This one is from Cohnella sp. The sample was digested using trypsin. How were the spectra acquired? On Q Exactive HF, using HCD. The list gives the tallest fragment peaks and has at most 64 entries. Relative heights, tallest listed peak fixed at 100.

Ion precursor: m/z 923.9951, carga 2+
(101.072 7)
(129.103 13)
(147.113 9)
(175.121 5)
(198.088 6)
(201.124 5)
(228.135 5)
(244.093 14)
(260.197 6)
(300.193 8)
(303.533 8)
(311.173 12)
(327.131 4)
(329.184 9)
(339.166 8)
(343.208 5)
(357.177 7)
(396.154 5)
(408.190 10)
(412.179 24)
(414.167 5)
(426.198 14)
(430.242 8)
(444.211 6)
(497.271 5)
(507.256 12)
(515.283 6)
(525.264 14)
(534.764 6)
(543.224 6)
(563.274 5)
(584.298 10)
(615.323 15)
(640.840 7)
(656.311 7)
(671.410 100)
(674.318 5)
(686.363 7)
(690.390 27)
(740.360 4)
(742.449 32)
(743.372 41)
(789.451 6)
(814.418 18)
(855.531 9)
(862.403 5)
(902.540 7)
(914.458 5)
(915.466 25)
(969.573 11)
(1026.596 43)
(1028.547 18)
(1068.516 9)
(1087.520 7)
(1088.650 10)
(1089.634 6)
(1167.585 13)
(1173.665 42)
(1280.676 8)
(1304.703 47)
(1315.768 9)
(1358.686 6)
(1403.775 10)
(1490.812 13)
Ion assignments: 129.103 -> y1-H2O, 147.113 -> y1, 201.124 -> int(LS), 228.135 -> int(NL), 244.093 -> b3, 260.197 -> y2, 300.193 -> int(LSV), 329.184 -> a4, 339.166 -> b4-H2O, 357.177 -> b4, 426.198 -> b5-H2O, 444.211 -> b5, 525.264 -> b6-H2O, 656.311 -> b7-H2O, 671.410 -> y7, 674.318 -> b7, 742.449 -> y8, 855.531 -> y9, 969.573 -> y10, 1026.596 -> y11, 1087.520 -> b11-H2O, 1173.665 -> y12, 1304.703 -> y13, 1403.775 -> y14, 1490.812 -> y15
Likeliest peptide: EGGLSVMFGNLAPGGSIIK
Confidence in the match: 0.99
Alternatives: none in contention
Mods: none | Molecular formula: C82H135N21O25S | Calculated mass: 1845.9659 Da | Precursor error: +5.3 ppm | Backbone bonds with an ion: 12 of 18 | Protein: Dihydroxy-acid dehydratase (ilvD, A0ABT6TIQ8)